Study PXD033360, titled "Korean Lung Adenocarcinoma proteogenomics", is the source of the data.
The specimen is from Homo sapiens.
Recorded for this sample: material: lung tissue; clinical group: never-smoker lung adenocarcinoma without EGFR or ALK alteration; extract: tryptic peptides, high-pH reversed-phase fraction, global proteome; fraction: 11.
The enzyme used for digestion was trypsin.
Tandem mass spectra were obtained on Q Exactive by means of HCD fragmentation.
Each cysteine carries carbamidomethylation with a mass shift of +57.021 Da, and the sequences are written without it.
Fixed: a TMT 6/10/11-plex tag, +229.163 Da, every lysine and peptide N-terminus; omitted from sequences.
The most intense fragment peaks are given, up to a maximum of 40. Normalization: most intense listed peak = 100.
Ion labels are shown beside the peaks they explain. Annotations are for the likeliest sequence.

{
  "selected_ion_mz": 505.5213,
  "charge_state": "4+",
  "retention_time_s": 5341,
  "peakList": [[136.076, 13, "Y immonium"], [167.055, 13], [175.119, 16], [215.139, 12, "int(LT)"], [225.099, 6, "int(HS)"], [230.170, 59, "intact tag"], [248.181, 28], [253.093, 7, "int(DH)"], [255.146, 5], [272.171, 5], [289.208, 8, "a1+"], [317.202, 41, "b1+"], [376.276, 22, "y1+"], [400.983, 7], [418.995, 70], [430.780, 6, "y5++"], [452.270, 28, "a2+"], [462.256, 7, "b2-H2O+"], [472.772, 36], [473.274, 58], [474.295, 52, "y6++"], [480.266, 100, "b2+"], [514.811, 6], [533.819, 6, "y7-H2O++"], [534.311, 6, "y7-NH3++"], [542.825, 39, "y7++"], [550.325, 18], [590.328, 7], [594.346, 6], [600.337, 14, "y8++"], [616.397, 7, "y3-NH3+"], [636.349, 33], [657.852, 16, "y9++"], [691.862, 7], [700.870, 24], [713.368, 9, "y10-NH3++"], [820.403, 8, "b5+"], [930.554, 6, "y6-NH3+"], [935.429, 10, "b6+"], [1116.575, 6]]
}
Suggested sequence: SYPQDDHSNLTRK
Match confidence: 99%
Precursor mass error: -1.3 ppm | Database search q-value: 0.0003 | Protein: Phenylalanine--tRNA ligase, mitochondrial (FARS2, O95363) | Taxon: Homo sapiens | Neutral mass: 2018.056 Da | Order not shown by the fragments: P3-Q4, N9-R12